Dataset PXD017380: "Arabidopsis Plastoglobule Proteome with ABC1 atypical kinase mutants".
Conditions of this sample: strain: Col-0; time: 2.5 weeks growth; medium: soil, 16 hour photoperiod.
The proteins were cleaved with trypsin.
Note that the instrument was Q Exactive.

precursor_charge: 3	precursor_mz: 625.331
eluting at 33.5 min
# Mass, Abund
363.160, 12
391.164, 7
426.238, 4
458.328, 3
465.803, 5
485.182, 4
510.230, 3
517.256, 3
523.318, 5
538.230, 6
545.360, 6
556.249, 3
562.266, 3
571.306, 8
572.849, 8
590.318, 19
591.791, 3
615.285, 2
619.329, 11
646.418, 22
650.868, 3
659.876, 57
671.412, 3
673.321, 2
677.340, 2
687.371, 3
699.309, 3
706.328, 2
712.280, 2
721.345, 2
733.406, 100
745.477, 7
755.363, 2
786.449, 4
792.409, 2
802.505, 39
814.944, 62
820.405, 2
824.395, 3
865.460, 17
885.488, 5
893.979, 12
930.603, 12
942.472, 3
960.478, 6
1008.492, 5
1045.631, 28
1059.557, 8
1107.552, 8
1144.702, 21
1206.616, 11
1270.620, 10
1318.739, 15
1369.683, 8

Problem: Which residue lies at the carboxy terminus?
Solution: Lysine, K.

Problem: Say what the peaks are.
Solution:
mz,ion
391.164,b4-H2O
458.328,y4
465.803,y9++
523.318,y10++
538.230,b5-H2O
545.360,y5
556.249,b5
572.849,y11++
619.329,parent-H2O+++
646.418,y6
650.868,y12-H2O++
659.876,y12++
712.280,b6-H2O
733.406,y13++
745.477,y7
802.505,y8
814.944,y14++
865.460,y15++
893.979,y16++
930.603,y9
1045.631,y10
1144.702,y11
1318.739,y12

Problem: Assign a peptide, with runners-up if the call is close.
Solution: SGTYFC[Propionamide]VDKGVTSVVIK
P(correct): 90%
Other contenders: none

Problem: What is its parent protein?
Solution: Ferredoxin-thioredoxin reductase catalytic chain, chloroplastic (FTRC, Q9SJ89), residues 55 to 71.